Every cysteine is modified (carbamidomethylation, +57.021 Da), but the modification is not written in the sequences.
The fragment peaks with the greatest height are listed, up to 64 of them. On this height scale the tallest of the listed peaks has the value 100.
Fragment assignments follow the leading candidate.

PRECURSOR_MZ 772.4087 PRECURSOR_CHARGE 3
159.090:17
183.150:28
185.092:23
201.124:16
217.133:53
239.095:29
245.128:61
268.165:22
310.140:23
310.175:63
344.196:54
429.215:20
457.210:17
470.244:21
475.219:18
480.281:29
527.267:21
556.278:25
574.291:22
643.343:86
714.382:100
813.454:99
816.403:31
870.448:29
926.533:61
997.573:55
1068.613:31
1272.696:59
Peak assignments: y2 +YK at 310.175; y4 +GL at 480.281; y5 +Y at 643.343; y6 +A at 714.382; y7 +V at 813.454; y8 +I at 926.533; y9 +A at 997.573; y10 +A at 1068.613; y12 +GF at 1272.696; b4 at 475.219; b5 +V at 574.291; b3-18 at 310.140; b4-18 at 457.210; b5-18 at 556.278; int(PF-28) at 217.133; int(PF) at 245.128; int(PIG) at 268.165; int(PFV) at 344.196; int(PIGMA) at 470.244; int(PIGMAG) at 527.267
Best hit: ETPFVPIGMAGFAAIVAYGLYK [almost certain]
Modifications: none
Mass error: -1.2 ppm
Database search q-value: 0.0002
Protein: HIG1 domain family member 1A, mitochondrial (Higd1a, Q9JLR9)
Taxon: Mus musculus
Observed mass: 2314.204 Da

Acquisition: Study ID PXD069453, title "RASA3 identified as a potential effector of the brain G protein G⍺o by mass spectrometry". The sample derives from Mus musculus. Sample conditions: material: whole brain lysate immunoprecipitate; treatment: anti-Gαo IP, GDP; dose: 100 µM nucleotide; extract: gel plug in-gel tryptic digest. Proteins were subjected to digestion with trypsin. Which instrument? Q Exactive Plus.